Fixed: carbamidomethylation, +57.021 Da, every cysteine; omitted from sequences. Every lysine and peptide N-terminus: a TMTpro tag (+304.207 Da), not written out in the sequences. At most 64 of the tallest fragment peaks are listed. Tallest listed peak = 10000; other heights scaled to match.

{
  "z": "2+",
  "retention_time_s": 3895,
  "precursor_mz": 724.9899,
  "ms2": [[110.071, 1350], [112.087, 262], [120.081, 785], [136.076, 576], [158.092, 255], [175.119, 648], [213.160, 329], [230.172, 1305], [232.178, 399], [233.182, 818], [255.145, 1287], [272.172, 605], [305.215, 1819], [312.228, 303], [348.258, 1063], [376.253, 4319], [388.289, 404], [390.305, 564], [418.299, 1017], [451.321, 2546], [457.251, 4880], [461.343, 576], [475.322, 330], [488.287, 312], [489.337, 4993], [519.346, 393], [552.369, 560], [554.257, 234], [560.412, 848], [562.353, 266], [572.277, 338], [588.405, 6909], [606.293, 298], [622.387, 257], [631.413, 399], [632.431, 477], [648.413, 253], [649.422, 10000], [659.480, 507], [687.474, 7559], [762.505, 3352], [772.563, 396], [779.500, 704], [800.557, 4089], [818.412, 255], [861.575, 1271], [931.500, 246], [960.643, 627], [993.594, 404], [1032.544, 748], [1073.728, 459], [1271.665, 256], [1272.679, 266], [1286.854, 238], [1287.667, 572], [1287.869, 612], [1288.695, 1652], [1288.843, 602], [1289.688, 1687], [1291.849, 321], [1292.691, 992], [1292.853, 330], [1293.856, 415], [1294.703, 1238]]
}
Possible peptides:
  ALVVLPTK - confident, 99%
Formula: C56[13C]14H123N11[15N]4O16; Calculated mass: 1447.9623 Da; Mass error: +2.0 ppm; Explained intensity: 64%; Backbone bonds with an ion: 7 of 7; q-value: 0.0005; Taxon: Homo sapiens; Measured neutral mass: 1447.965 Da; Residues whose order the peaks leave open: none
Peaks accounted for: 213.160 internal LV; 305.215 tag ion; 312.228 internal LVV; 348.258 a1; 376.253 b1; 451.321 y1; 461.343 a2; 489.337 b2; 552.369 y2; 560.412 a3; 588.405 b3; 631.413 y3-H2O; 649.422 y3; 659.480 a4; 687.474 b4; 762.505 y4; 772.563 a5; 800.557 b5; 861.575 y5; 960.643 y6; 1073.728 y7

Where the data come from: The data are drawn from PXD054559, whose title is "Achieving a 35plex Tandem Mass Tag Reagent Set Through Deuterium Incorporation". Biological source: Homo sapiens. Proteins were proteolysed with trypsin. Note that fragmentation was by HCD.